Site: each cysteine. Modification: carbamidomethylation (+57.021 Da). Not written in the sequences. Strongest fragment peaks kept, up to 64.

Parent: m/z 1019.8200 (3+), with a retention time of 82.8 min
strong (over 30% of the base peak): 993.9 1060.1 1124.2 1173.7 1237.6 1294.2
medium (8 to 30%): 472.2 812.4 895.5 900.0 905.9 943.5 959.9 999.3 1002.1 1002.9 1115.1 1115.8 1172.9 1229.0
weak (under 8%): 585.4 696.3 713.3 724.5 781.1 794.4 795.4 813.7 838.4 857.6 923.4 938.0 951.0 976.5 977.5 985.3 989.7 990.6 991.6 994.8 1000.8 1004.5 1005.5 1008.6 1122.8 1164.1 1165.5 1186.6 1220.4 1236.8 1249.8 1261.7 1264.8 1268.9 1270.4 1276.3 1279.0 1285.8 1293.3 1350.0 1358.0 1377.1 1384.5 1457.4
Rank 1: N[+0.9840]DLQLQVQAEQDNLADAEERCDQLIK - 0.30; or NDLQLQ[+0.9840]VQAEQDNLADAEERCDQLIK - 0.25; or NDLQ[+0.9840]LQVQAEQDNLADAEERCDQLIK - 0.25; or NDLQLQVQAEQDN[+0.9840]LADAEERCDQLIK - 0.15
Source protein: Myosin-7 (Myh7, Q91Z83)
Protein positions: 885-910
Organism: Mus musculus
What each peak is for the first candidate:
mz,ion
999.3,b18^2
1172.9,y20^2
959.9,y16^2
812.4,b7
943.5,y24^3
905.9,y23^3
895.5,y15^2
472.2,b4
795.4,b7-NH3
585.4,b5
713.3,b6
781.1,y13^2
696.3,b6-NH3
1261.7,y10
794.4,b7-H2O

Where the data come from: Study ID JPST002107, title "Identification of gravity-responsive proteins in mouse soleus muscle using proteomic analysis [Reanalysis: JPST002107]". The material is from Mus musculus. Proteomic study of mouse soleus muscle under altered gravity (spaceflight, hypergravity and hindlimb unloading) to find gravity-responsive proteins linked to muscle and bone loss. Muscles from male C57BL/6J mice were analysed against matched controls, and soluble and insoluble protein fractions appear to have been measured separately. The sample: strain: C57BL/6J; material: soleus muscle; treatment: hindlimb unloading. The protease used was trypsin. Acquisition was done on LTQ Orbitrap Elite. Fragment m/z values are accurate only to about 0.5.